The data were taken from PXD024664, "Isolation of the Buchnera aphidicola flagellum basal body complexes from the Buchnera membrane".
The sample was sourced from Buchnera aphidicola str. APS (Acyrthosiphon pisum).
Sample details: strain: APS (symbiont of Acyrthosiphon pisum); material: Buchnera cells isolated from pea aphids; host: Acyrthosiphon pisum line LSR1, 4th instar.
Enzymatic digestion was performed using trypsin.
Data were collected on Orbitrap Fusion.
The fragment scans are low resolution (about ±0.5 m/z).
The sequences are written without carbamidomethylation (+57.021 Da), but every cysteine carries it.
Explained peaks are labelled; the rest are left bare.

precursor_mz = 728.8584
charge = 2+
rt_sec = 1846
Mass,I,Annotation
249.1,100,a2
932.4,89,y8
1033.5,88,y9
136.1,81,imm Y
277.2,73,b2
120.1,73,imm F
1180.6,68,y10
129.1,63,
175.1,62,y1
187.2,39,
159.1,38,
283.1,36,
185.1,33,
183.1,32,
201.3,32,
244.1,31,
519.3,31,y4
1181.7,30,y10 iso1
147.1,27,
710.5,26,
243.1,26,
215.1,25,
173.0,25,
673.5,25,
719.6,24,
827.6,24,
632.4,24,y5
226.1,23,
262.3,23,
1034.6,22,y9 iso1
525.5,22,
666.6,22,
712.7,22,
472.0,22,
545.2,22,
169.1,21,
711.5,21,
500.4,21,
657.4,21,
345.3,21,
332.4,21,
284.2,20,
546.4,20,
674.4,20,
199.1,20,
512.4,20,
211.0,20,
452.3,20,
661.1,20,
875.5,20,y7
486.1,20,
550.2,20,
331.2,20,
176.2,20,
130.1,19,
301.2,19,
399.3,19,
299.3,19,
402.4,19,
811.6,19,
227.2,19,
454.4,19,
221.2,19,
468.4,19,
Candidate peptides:
  IYFTGNEITQDR | secure
PTMs: none; Theoretical neutral mass: 1455.6994 Da; Precursor error: +1.9 ppm; Matched intensity: 38%; Bond coverage: 7 of 11; Protein: Outer membrane protein assembly factor BamA (bamA, P57331); Observed mass: 1455.702 Da; Stretches of unproven order: I1-Y2, N6-E7, T9-D11